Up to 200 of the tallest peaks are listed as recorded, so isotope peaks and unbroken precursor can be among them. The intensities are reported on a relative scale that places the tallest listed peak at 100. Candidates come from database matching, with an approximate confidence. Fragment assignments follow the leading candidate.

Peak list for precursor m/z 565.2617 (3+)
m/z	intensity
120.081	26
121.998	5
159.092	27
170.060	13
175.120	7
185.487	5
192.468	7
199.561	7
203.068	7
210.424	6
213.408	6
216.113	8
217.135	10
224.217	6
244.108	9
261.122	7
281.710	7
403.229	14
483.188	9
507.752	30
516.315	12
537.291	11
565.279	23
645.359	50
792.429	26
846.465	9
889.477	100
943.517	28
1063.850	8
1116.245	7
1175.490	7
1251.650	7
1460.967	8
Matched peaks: 175.120 y1 +R | 403.229 y3 +VE | 516.315 y4 +L | 645.359 y5 +E | 792.429 y6 +F | 889.477 y7 +P | 203.068 b2 +SD | 216.113 internal GW-CO | 244.108 internal GW | 120.081 Imm-F | 159.092 Imm-W
Possible sequences: {"SDGWETEPFELVER": 0.99}
Modified residues: none
Formula: C75H108N18O27
Mass error: +0.1 ppm
Intensity explained: 56%
Bond coverage: 7 of 13
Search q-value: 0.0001
Residues whose order the peaks leave open: S1-D2, G3-E7, V12-E13

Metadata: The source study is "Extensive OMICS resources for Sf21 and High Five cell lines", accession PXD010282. Species in the dataset: Spodoptera frugiperda and Trichoplusia ni. Proteolytic enzyme: trypsin. Peaks come from MaxQuant's processed lists, in which most multiply charged fragments are given as 1+.